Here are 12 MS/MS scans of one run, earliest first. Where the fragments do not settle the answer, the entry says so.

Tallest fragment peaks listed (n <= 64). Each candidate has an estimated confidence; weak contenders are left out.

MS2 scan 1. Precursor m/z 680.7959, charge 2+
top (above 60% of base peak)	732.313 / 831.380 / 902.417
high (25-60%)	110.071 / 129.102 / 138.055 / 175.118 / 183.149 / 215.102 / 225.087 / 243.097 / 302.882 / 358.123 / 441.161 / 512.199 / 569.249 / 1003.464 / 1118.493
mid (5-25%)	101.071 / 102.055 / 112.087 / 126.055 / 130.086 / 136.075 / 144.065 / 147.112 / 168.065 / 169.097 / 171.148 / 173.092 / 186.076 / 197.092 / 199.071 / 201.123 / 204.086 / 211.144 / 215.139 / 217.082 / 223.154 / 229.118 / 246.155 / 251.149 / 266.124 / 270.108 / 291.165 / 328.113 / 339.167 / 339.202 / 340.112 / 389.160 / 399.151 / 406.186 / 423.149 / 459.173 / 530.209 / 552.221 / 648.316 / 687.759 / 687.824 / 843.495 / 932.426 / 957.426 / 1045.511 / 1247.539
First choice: [+26.0157]-SEDTAVYYC[+57.0215]AR (probable)
Modified residues: an acetaldehyde adduct on the N-terminus and carbamidomethylation on C9 | Intensity explained: 60% | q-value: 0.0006 | Residues whose order the peaks leave open: none
Ion assignments: 102.055 (E immonium), 112.087 (R-NH3 immonium), 136.075 (Y immonium), 173.092 (int. TA), 175.118 (y1+), 199.071 (int. DT-H2O), 215.102 (a2+), 217.082 (int. DT), 225.087 (b2-H2O+), 243.097 (b2+), 246.155 (y2+), 340.112 (b3-H2O+), 358.123 (b3+), 389.160 (y3-NH3+), 406.186 (y3+), 441.161 (b4-H2O+), 459.173 (b4+), 512.199 (b5-H2O+), 530.209 (b5+), 552.221 (y4-NH3+), 569.249 (y4+), 732.313 (y5+), 831.380 (y6+), 902.417 (y7+), 1003.464 (y8+), 1118.493 (y9+), 1247.539 (y10+)

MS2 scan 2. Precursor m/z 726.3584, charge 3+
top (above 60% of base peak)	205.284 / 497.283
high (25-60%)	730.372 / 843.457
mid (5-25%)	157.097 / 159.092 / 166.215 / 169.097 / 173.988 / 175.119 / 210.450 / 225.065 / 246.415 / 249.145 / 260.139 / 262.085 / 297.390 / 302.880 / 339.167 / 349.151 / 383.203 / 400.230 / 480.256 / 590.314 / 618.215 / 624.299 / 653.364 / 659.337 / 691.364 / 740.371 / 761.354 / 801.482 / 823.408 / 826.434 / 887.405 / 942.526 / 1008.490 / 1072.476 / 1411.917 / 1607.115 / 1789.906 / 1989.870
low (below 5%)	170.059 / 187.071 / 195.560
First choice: DATSK[+57.0215]VALVYGQM[+15.9949]NEPPGAR (favoured)
Ion assignments: 175.119 (y1+), 187.071 (b2+), 249.145 (y5++), 262.085 (int. M[+15.9949]N), 349.151 (int. YGQ), 383.203 (y4-NH3+), 400.230 (y4+), 480.256 (y5-NH3+), 497.283 (y5+), 659.337 (b6+), 730.372 (b7+), 740.371 (y7+), 823.408 (y8-CH4SO+), 826.434 (b8-NH3+), 843.457 (b8+), 887.405 (y8+), 942.526 (b9+), 1008.490 (y10-CH4SO+), 1072.476 (y10+)

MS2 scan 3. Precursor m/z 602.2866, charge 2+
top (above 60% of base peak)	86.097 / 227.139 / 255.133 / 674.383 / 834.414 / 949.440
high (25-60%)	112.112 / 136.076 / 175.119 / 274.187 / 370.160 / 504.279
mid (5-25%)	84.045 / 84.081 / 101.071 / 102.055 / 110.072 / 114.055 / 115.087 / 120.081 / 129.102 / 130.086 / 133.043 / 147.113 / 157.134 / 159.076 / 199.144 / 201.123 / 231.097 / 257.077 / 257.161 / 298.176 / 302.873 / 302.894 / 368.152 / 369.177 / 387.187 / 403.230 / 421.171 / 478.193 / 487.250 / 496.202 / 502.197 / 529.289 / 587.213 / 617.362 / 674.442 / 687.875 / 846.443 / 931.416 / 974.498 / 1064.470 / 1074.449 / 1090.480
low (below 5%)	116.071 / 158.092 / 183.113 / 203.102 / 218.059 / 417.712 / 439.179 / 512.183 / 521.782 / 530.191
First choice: [+26.0157]-LDDC[+57.0215]GLTEVR (probable)
Modified residues: an acetaldehyde adduct on the N-terminus and carbamidomethylation on C4 | Intensity explained: 71% | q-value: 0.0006 | Protein: Ribonuclease inhibitor (Rnh1, Q91VI7) | Residues whose order the peaks leave open: none
Ion assignments: 84.045 (E-H2O immonium), 86.097 (L/I immonium), 102.055 (E immonium), 112.112 (a1+), 133.043 (C(cam) immonium), 158.092 (y1-NH3+), 175.119 (y1+), 203.102 (int. TE-CO), 218.059 (int. C[+57.0215]G), 227.139 (a2+), 231.097 (int. TE), 255.133 (b2+), 257.161 (y2-NH3+), 274.187 (y2+), 370.160 (b3+), 403.230 (y3+), 417.712 (y7++), 487.250 (y4-NH3+), 502.197 (a4+), 504.279 (y4+), 512.183 (b4-H2O+), 530.191 (b4+), 587.213 (b5+), 617.362 (y5+), 674.383 (y6+), 834.414 (y7+), 949.440 (y8+), 1064.470 (y9+)

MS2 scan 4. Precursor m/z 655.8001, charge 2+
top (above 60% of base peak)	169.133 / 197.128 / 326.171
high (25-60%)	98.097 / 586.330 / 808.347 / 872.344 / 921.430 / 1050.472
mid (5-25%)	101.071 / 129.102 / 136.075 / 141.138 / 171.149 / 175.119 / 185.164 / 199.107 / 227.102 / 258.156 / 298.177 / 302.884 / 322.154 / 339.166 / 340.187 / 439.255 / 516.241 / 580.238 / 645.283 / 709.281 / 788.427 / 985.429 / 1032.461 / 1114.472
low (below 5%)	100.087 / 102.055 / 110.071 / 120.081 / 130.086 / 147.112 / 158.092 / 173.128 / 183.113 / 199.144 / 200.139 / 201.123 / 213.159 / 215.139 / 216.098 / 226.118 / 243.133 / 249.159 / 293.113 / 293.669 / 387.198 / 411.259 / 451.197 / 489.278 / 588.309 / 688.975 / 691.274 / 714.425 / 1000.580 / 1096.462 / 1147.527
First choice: [+26.0157]-VAELYEEEM[+15.9949]R (probable)
Modified residues: an acetaldehyde adduct on the N-terminus and oxidation on M9 | Intensity explained: 76% | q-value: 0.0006 | Protein: Desmin (Des, P31001) | Residues whose order the peaks leave open: V1-A2
Ion assignments: 98.097 (a1+), 102.055 (E immonium), 136.075 (Y immonium), 158.092 (y1-NH3+), 169.133 (a2+), 175.119 (y1+), 197.128 (b2+), 215.139 (int. EL-CO), 243.133 (int. EL), 258.156 (y2-CH4SO+), 293.113 (int. YE), 298.177 (a3+), 322.154 (y2+), 326.171 (b3+), 387.198 (y3-CH4SO+), 411.259 (a4+), 439.255 (b4+), 451.197 (y3+), 516.241 (y4-CH4SO+), 580.238 (y4+), 645.283 (y5-CH4SO+), 691.274 (y5-H2O+), 709.281 (y5+), 808.347 (y6-CH4SO+), 872.344 (y6+), 921.430 (y7-CH4SO+), 985.429 (y7+), 1050.472 (y8-CH4SO+), 1096.462 (y8-H2O+), 1114.472 (y8+)

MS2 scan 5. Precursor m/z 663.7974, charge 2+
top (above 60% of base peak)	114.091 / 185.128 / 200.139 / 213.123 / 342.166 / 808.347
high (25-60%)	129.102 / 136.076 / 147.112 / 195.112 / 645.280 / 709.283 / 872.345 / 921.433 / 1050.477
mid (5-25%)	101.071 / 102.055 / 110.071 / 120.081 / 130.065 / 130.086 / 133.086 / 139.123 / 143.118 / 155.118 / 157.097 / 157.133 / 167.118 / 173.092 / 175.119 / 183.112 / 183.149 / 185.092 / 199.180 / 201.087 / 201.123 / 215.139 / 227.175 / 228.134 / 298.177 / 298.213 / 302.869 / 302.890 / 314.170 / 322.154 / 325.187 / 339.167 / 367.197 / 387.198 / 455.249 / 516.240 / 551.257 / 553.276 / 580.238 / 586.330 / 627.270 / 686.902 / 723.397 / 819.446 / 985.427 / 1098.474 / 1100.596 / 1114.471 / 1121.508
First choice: [+42.0106]-VAELYEEEM[+15.9949]R (probable)
Modified residues: acetylation on the N-terminus and oxidation on M9 | Intensity explained: 59% | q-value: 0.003 | Protein: Desmin (Des, P31001) | Residues whose order the peaks leave open: V1-A2
Ion assignments: 102.055 (E immonium), 114.091 (a1+), 136.076 (Y immonium), 173.092 (int. AE-CO), 175.119 (y1+), 185.128 (a2+), 195.112 (b2-H2O+), 201.087 (int. AE), 213.123 (b2+), 314.170 (a3+), 322.154 (y2+), 342.166 (b3+), 387.198 (y3-CH4SO+), 455.249 (b4+), 516.240 (y4-CH4SO+), 580.238 (y4+), 645.280 (y5-CH4SO+), 709.283 (y5+), 808.347 (y6-CH4SO+), 872.345 (y6+), 921.433 (y7-CH4SO+), 985.427 (y7+), 1050.477 (y8-CH4SO+), 1114.471 (y8+), 1121.508 (y9-CH4SO+)

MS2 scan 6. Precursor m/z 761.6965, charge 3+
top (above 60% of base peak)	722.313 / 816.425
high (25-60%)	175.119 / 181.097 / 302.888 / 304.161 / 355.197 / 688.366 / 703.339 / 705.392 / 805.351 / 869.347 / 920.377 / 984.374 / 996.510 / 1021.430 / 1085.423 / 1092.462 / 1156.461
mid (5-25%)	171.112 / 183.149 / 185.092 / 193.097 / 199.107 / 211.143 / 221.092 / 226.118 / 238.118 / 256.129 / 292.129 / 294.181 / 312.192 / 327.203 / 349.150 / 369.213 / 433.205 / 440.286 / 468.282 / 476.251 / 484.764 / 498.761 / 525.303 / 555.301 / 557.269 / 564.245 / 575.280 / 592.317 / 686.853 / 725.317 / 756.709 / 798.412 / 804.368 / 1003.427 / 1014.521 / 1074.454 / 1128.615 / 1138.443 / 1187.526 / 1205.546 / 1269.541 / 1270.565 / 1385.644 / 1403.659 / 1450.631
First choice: IPSAVGYQPTLATDM[+15.9949]GTMQ[+0.9840]ER (secure)
Modified residues: oxidation on M15 and deamidation on Q19 | Intensity explained: 80% | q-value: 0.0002 | Protein: ATP synthase F(1) complex catalytic subunit beta, mitochondrial (Atp5f1b, P56480) | Residues whose order the peaks leave open: I1-P2, S3-A4, P9-T10, G16-T17
Ion assignments: 171.112 (int. AV), 175.119 (y1+), 181.097 (int. PT-H2O), 183.149 (a2+), 185.092 (int. PS), 193.097 (int. GY-CO), 199.107 (int. PT), 211.143 (b2+), 221.092 (int. GY), 226.118 (int. QP), 238.118 (int. PSA-H2O), 256.129 (int. PSA), 292.129 (int. YQ), 294.181 (int. PTL-H2O), 304.161 (y2+), 312.192 (int. PTL), 349.150 (int. GYQ), 355.197 (int. PSAV), 369.213 (b4+), 433.205 (y3+), 440.286 (a5+), 468.282 (b5+), 525.303 (b6+), 564.245 (y4+), 575.280 (int. PSAVGY), 688.366 (b7+), 722.313 (y6+), 725.317 (y13-H2O++), 798.412 (b8-H2O+), 805.351 (y7-CH4SO+), 816.425 (b8+), 869.347 (y7+), 920.377 (y8-CH4SO+), 984.374 (y8+), 996.510 (b10-H2O+), 1014.521 (b10+), 1021.430 (y9-CH4SO+), 1085.423 (y9+), 1092.462 (y10-CH4SO+), 1138.443 (y10-H2O+), 1156.461 (y10+), 1205.546 (y11-CH4SO+), 1269.541 (y11+), 1450.631 (y13-NH3+)

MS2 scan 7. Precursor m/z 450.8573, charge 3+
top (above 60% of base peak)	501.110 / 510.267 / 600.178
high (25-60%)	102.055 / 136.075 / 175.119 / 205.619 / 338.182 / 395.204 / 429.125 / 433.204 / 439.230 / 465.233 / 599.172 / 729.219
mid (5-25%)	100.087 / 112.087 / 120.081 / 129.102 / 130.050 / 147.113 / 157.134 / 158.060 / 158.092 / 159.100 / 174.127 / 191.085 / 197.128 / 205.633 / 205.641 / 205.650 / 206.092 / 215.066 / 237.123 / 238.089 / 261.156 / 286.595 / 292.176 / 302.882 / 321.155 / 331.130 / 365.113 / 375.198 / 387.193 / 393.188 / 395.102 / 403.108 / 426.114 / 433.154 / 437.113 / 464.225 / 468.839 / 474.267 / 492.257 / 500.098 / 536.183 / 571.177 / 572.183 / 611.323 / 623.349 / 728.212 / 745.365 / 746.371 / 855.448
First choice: M[+15.9949]ALDVEIATYR, carrying an iron(III) ion in place of three protons (+52.911 Da) at an undetermined site (probable)
Protein: Desmin (Des, P31001)
Ion assignments: 102.055 (E immonium), 112.087 (R-NH3 immonium), 136.075 (Y immonium), 158.092 (y1-NH3+), 175.119 (y1+), 191.085 (a2+), 321.155 (y2-NH3+), 338.182 (y2+), 439.230 (y3+), 492.257 (y4-H2O+), 500.098 (b4+), 510.267 (y4+), 571.177 (a5+), 599.172 (b5+), 623.349 (y5+), 728.212 (b6+)

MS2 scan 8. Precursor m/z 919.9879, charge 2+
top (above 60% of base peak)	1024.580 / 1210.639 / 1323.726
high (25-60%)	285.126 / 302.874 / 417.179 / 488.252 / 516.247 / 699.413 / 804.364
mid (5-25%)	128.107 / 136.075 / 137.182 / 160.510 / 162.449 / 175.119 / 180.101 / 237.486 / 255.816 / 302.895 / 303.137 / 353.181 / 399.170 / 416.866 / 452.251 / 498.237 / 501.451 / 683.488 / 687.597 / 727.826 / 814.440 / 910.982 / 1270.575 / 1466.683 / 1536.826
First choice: [+42.0106]-IM[+15.9949]NVIGEPIDERGPIK (uncertain)
Ion assignments: 128.107 (a1+), 285.126 (b2-H2O+), 303.137 (b2+), 353.181 (b3-CH4SO+), 399.170 (b3-H2O+), 417.179 (b3+), 452.251 (b4-CH4SO+), 488.252 (a4+), 498.237 (b4-H2O+), 516.247 (b4+), 699.413 (y6+), 814.440 (y7+), 910.982 (precursor-H2O++), 1024.580 (y9+), 1210.639 (y11+), 1323.726 (y12+), 1536.826 (y14+)

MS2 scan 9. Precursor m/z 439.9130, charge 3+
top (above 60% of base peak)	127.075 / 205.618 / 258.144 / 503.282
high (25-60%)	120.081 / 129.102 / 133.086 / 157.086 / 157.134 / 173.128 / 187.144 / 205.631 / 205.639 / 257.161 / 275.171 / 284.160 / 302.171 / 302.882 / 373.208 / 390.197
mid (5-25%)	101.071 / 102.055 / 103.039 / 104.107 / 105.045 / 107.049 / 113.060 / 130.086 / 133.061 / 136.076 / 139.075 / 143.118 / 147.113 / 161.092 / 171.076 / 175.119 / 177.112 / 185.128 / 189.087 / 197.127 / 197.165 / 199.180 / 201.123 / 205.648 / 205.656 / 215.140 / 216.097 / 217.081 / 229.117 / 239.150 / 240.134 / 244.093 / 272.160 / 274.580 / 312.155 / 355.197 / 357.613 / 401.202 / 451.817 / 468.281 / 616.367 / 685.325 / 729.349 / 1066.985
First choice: TSIAIDTIIN[+0.9840]QK (secure)
Modified residues: deamidation on N10 | Intensity explained: 41% | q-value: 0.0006 | Protein: ATP synthase F(1) complex subunit alpha, mitochondrial (Atp5f1a, Q03265) | Residues whose order the peaks leave open: T1-S2, I5-T7
Ion assignments: 101.071 (Q immonium), 129.102 (y1-H2O+), 130.086 (y1-NH3+), 147.113 (y1+), 161.092 (a2+), 171.076 (b2-H2O+), 189.087 (b2+), 257.161 (y2-H2O+), 258.144 (y2-NH3+), 272.160 (int. SIA), 275.171 (y2+), 284.160 (b3-H2O+), 302.171 (b3+), 355.197 (b4-H2O+), 373.208 (b4+), 390.197 (y3+), 401.202 (int. AIDT), 468.281 (b5-H2O+), 503.282 (y4+), 616.367 (y5+)

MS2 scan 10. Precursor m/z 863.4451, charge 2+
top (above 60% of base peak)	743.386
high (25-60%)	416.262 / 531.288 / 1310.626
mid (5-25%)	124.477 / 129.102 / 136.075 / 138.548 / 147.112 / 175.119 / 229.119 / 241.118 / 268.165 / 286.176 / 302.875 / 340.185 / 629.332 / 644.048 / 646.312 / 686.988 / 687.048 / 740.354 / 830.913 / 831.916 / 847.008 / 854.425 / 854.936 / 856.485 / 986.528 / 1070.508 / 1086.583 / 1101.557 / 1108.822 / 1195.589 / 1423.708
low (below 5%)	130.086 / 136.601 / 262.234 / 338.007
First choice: [+26.0157]-VDVERDNLIDDLQR (probable)
Modified residues: an acetaldehyde adduct on the N-terminus | Intensity explained: 69% | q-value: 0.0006 | Protein: Desmin (Des, P31001) | Residues whose order the peaks leave open: V1-D2, N7-I9
Ion assignments: 175.119 (y1+), 229.119 (int. VE), 241.118 (b2+), 340.185 (b3+), 416.262 (y3+), 531.288 (y4+), 629.332 (y10++), 646.312 (y5+), 740.354 (b6+), 743.386 (y12++), 854.936 (precursor-NH3++), 986.528 (y8+), 1101.557 (y9+), 1195.589 (b10+), 1310.626 (b11+), 1423.708 (b12+)

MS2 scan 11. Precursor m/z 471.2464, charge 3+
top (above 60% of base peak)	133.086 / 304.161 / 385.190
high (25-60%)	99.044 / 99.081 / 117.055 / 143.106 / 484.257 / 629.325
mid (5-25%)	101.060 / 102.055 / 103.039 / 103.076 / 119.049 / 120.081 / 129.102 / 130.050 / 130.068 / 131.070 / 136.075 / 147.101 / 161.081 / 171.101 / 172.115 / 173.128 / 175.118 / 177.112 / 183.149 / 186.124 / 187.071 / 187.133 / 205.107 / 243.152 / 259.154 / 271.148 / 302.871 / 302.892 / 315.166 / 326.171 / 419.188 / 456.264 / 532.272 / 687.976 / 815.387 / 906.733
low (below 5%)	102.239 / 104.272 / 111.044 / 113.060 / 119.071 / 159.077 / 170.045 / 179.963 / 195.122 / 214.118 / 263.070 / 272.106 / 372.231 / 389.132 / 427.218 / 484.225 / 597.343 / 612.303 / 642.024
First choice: [+26.0157]-IMNVIGEPIDER (probable)
Modified residues: an acetaldehyde adduct on the N-terminus | Intensity explained: 44% | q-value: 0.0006 | Protein: ATP synthase F(1) complex catalytic subunit beta, mitochondrial (Atp5f1b, P56480) | Residues whose order the peaks leave open: I1-M2, G6-E7
Ion assignments: 102.055 (E immonium), 175.118 (y1+), 243.152 (a2+), 271.148 (b2+), 304.161 (y2+), 315.166 (y5++), 326.171 (int. PID), 385.190 (b3+), 419.188 (y3+), 456.264 (a4+), 484.257 (b4+), 532.272 (y4+), 597.343 (b5+), 612.303 (y5-NH3+), 629.325 (y5+), 815.387 (y7+)

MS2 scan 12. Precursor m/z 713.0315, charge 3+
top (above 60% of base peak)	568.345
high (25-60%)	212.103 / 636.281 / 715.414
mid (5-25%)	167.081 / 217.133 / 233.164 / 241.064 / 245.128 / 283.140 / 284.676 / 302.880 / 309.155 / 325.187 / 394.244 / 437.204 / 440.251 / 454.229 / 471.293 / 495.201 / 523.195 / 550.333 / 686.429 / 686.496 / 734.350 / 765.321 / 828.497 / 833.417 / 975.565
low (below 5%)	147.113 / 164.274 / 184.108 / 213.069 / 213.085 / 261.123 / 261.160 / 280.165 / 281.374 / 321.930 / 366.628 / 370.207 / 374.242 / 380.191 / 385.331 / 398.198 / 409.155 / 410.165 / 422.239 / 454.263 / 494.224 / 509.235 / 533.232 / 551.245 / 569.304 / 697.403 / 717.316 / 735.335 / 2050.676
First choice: C[+39.9949]PAPNLEGGPSVFIFPPNIK (favoured)
Ion assignments: 147.113 (y1+), 184.108 (int. PN-CO), 212.103 (int. PN), 213.069 (a2+), 217.133 (int. FP-CO), 233.164 (int. FI-CO), 241.064 (b2+), 245.128 (int. FP), 261.160 (int. FI), 283.140 (int. APN), 284.676 (y5++), 309.155 (int. PPN), 325.187 (int. PNL), 374.242 (y3+), 380.191 (int. PAPN), 409.155 (b4+), 422.239 (int. PPNI), 454.229 (int. PNLE), 454.263 (y4-NH3+), 471.293 (y4+), 495.201 (a5+), 523.195 (b5+), 568.345 (y5+), 636.281 (b6+), 715.414 (y6+), 765.321 (b7+), 828.497 (y7+), 975.565 (y8+)

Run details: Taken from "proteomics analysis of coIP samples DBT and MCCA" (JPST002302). The sample analysed here came from Mus musculus. Proteolysis was carried out with trypsin. Instrument: Q Exactive, HCD.